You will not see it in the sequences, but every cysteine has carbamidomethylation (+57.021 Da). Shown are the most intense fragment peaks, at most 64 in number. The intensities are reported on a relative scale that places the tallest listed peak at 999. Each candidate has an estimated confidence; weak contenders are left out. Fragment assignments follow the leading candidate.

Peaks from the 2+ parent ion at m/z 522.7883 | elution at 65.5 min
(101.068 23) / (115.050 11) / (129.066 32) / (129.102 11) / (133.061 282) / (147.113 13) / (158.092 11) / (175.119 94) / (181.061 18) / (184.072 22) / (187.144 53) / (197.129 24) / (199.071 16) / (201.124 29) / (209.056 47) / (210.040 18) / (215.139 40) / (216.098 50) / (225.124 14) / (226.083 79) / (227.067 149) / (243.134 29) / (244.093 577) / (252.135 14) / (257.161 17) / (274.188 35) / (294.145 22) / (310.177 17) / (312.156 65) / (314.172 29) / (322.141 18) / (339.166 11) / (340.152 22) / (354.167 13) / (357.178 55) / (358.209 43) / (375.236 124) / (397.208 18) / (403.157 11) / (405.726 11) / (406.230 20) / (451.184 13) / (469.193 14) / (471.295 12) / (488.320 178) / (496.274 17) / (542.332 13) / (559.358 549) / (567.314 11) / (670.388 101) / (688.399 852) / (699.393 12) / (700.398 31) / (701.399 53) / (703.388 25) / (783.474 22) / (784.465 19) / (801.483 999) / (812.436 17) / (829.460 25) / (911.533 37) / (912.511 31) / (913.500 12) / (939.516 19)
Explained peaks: 175.119 y1; 274.188 y2; 375.236 y3; 488.320 y4; 559.358 y5; 688.399 y6; 801.483 y7; 244.093 b2; 357.178 b3; 158.092 y1-NH3; 257.161 y2-NH3; 358.209 y3-NH3; 471.295 y4-NH3; 542.332 y5-NH3; 670.388 y6-H2O; 783.474 y7-H2O; 911.533 y8-H2O; 912.511 y8-NH3; 226.083 b2-H2O; 227.067 b2-NH3; 339.166 b3-H2O; 340.152 b3-NH3; 469.193 b4-NH3; 216.098 a2; 187.144 LT-CO internal; 197.129 LT-H2O internal; 201.124 TV internal; 215.139 LT internal; 225.124 LE-H2O internal; 243.134 LE internal; 314.172 LEA internal
Proposed sequence: DQLEALTVR (99%)
Theoretical neutral mass: 1043.5611 Da
Intensity explained: 82%
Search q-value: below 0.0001

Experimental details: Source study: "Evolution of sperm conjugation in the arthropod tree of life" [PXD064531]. Experimental condition: organism: Cuerna striata; material: spermatostyles (pooled from several males); extract: SDS-PAGE gel slice, in-gel tryptic digest; fraction: gel slice 2. Digest: trypsin. Instrument for these spectra: Orbitrap Fusion Lumos.